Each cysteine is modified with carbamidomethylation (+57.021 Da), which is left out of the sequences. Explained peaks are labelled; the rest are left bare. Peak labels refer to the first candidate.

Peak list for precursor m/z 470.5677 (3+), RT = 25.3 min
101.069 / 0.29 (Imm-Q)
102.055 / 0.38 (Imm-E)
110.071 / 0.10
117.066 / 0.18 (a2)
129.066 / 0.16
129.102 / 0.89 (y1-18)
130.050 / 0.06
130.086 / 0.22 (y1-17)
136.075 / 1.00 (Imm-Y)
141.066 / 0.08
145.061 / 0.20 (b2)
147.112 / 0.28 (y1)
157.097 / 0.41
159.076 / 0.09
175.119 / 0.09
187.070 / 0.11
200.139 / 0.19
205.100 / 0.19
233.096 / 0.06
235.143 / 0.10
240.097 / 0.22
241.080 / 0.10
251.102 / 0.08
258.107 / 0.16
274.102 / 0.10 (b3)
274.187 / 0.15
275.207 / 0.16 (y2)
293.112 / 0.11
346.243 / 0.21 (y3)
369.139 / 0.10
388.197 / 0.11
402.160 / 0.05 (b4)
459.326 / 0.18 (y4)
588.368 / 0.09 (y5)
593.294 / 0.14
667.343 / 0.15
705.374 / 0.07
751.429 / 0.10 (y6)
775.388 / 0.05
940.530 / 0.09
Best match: SGEQEQYEIAKK
Confidence: very high, 99%
Molecular formula: C60H96N16O23 | Bond coverage: 9 of 11 | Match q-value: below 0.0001 | From protein: Peptidase S9 prolyl oligopeptidase catalytic domain-containing protein (HMPREF9195_01366, A0AA87NQJ8) | Neutral mass: 1408.681 Da | Order taken from the database: S1-G2, E5-Q6

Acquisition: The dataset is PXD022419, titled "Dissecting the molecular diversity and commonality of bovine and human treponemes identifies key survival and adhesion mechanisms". Sample conditions: material: cell pellet. Digestion protease: trypsin. The instrument used was Q Exactive.